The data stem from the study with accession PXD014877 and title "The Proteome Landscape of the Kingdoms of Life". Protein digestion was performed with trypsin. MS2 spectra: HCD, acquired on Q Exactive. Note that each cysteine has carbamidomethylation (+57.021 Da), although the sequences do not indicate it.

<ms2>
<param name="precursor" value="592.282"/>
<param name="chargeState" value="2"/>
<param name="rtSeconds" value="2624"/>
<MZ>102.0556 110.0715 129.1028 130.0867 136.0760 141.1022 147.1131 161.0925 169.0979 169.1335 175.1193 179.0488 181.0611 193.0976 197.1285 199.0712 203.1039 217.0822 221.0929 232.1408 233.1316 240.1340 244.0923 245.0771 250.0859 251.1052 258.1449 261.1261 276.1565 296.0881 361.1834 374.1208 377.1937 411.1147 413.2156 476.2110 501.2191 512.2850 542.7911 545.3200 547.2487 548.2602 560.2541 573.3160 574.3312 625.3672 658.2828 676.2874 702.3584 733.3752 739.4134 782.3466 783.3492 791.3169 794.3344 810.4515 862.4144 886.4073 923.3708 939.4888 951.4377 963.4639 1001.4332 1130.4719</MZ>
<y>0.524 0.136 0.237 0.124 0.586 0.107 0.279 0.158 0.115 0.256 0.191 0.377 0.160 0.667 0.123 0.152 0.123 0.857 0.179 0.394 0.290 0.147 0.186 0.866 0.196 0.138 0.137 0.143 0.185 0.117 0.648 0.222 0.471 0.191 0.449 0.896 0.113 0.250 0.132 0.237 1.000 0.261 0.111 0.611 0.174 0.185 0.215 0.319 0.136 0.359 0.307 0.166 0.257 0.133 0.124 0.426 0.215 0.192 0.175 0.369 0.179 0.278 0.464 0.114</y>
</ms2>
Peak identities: y1 147.1131 | y2 276.1565 | y3 413.2156 | y4 512.2850 | y5 625.3672 | y6 739.4134 | y7 810.4515 | y8 939.4888 | b2 245.0771 | b3 374.1208 | y1-H2O 129.1028 | y1-NH3 130.0867 | y2-H2O 258.1449 | a2 217.0822 | immonium E 102.0556 | immonium H 110.0715
Best hit: DEEANLVHEK
Estimated confidence: confident
Elemental formula: C49H78N14O20; Calculated mass: 1182.5517 Da; Bonds covered: 8 of 9; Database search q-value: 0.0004; Source protein: Kinesin light chain (KLC2, A0A8V0Z790); Organism: Gallus gallus; Order not fixed by the main ion series: D1-E2